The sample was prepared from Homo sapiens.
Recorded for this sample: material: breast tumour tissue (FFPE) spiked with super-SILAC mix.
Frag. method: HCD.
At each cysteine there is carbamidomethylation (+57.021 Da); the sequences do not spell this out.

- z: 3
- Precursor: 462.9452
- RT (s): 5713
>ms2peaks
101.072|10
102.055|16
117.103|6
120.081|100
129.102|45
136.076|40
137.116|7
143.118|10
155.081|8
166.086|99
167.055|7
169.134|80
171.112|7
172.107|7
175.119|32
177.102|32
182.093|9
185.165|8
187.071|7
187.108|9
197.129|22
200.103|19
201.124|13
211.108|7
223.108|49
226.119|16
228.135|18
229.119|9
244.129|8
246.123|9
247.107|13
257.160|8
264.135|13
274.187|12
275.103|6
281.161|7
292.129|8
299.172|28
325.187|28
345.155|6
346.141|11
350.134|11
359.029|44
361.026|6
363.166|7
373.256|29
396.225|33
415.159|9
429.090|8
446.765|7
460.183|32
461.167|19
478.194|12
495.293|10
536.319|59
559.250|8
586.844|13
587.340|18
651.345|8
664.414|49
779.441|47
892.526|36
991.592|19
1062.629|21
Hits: {"PVQAVIDKYVVR": "99%"}
PTMs: none
Molecular formula: C64H107N17O17
Monoisotopic mass: 1385.8031 Da
Explained intensity: 51%
Source protein: Tenascin-N (TNN, Q9UQP3)
Position in protein: 465-476
Species: Homo sapiens
Stretches of unproven order: P1-V2
Fragment matches: imm Q 101.072, imm Y 136.076, internal AV-CO 143.118, a2 169.134, internal AV 171.112, internal QA-CO 172.107, y1 175.119, b2 197.129, internal QA 200.103, internal ID-CO 201.124, internal VQ 228.135, internal ID 229.119, internal DK 244.129, y2-NH3 257.160, y2 274.187, internal VQA 299.172, b3 325.187, y3 373.256, b4 396.225, y7++ 446.765, b5 495.293, y4 536.319, y10-H2O++ 586.844, y10-NH3++ 587.340, y5 664.414, y6 779.441, y7 892.526, y8 991.592, y9 1062.629